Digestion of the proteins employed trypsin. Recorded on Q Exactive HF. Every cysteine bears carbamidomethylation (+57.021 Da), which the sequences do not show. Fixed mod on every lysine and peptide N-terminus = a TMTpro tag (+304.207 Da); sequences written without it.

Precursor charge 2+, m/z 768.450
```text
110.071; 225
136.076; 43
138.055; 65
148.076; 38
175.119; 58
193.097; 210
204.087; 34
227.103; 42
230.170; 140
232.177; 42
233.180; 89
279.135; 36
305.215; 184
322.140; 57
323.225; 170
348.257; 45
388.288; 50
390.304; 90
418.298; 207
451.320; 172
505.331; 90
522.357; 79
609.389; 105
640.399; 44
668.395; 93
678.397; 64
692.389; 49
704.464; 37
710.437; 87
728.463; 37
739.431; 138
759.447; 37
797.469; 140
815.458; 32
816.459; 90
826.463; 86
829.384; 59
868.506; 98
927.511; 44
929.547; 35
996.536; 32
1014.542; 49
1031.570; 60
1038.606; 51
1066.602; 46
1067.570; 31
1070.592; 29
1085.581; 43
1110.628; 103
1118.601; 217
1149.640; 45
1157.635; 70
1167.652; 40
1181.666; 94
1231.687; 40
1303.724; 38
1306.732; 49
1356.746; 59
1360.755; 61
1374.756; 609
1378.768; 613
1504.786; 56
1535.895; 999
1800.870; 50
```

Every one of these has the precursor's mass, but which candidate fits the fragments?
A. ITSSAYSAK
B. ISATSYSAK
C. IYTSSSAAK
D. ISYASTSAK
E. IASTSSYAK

Best fit: D

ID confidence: near certain, 99%
Peaks accounted for:
| m/z | ion |
|---|---|
| 136.076 | immonium Y |
| 305.215 | tag ion |
| 322.140 | SYA internal |
| 390.304 | a1 |
| 418.298 | b1 |
| 451.320 | y1 |
| 505.331 | b2 |
| 522.357 | y2 |
| 609.389 | y3 |
| 640.399 | a3 |
| 668.395 | b3 |
| 710.437 | y4 |
| 739.431 | b4 |
| 759.447 | prec-H2O^2 |
| 797.469 | y5 |
| 826.463 | b5 |
| 868.506 | y6 |
| 927.511 | b6 |
| 996.536 | b7-H2O |
| 1014.542 | b7 |
| 1031.570 | y7 |
| 1067.570 | b8-H2O |
| 1085.581 | b8 |
| 1118.601 | y8 |
| 1535.895 | prec |